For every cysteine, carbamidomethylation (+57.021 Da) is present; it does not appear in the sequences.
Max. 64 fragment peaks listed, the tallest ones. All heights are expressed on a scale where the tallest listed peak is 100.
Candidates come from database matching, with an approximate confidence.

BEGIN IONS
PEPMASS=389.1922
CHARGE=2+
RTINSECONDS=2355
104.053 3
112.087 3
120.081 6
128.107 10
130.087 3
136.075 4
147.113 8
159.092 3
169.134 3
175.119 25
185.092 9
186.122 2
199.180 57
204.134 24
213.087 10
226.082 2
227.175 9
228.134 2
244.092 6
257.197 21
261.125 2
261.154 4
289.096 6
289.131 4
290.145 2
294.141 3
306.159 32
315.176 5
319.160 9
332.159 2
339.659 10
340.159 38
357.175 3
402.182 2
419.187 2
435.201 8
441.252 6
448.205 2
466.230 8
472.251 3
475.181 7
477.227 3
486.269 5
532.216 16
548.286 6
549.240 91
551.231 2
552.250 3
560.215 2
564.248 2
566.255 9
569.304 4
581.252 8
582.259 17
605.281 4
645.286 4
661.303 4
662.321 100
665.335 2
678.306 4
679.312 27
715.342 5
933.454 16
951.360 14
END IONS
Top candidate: VPDFN[Deamidated]GK
ID confidence: fairly confident, 90%
Close rivals: n/a
Modifications: deamidation on N5; Elemental formula: C35H52N8O12; Precursor error: -0.8 ppm; Explained intensity: 12%; Bonds covered: 6 of 6; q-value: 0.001; Organism: Drosophila melanogaster; Order not shown by the fragments: none
Peak labels: 147.113 y1, 204.134 y2, 319.160 y3, 466.230 y4, 581.252 y5, 678.306 y6, 339.659 y6(2+), 130.087 y1-NH3, 186.122 y2-H2O, 294.141 b3-H2O, 169.134 a2, 120.081 immonium F

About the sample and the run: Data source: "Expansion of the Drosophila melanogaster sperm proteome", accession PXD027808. Sample origin: Drosophila melanogaster. Sperm in LDS buffer with reducing agent, 1D SDS-PAGE, in-gel trypsin digestion; nano C18 EASY-spray column, 120 min acetonitrile gradient; Q Exactive, data-dependent Top 20 MS/MS. Recorded for this sample: strain: w1118; material: sperm from seminal vesicles; time: 7 days old; medium: cornmeal medium. The peptides result from digestion with trypsin. Data were collected on Q Exactive.